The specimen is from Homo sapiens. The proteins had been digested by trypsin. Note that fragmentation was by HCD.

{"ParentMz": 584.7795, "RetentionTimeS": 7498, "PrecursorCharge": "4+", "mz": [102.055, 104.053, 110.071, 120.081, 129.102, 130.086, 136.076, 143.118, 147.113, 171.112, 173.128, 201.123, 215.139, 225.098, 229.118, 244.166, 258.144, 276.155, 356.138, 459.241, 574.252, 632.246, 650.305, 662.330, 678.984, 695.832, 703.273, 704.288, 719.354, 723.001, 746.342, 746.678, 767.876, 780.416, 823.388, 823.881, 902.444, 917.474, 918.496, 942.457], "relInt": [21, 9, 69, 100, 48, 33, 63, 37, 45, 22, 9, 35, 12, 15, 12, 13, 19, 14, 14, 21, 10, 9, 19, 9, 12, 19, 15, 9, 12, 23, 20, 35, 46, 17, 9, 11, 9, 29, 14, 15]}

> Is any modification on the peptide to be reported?
Yes - deamidation on N9.

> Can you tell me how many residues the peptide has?
19 residues.

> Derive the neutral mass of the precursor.
Evaluating 4 × (m/z − 1.00728) gives 2335.089 Da.

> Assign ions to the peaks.
147.113 y1, 276.155 y2, 780.416 y6, 917.474 y7, 459.241 y7^2, 719.354 y11^2, 767.876 y12^2, 678.984 y16^3, 746.342 y18^3, 171.112 b2, 129.102 y1-H2O, 130.086 y1-NH3, 258.144 y2-H2O, 823.388 y13-H2O^2, 823.881 y13-NH3^2, 143.118 a2, 201.123 int. DL-CO, 225.098 int. SH, 229.118 int. DL, 356.138 int. MSH, 102.055 imm. E, 104.053 imm. M, 110.071 imm. H, 120.081 imm. F, 136.076 imm. Y, 746.678 y18^3 iso1

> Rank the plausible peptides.
VAMSHFEPN[+0.9840]EYIHYDLLEK
Est. probability: 0.99
Next best: none in contention

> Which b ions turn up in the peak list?
b2.

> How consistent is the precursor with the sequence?
The deviation from the calculated m/z of 584.7780 is +2.5 ppm.

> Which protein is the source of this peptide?
Aconitate hydratase, mitochondrial (ACO2, Q99798), residues 32 to 50.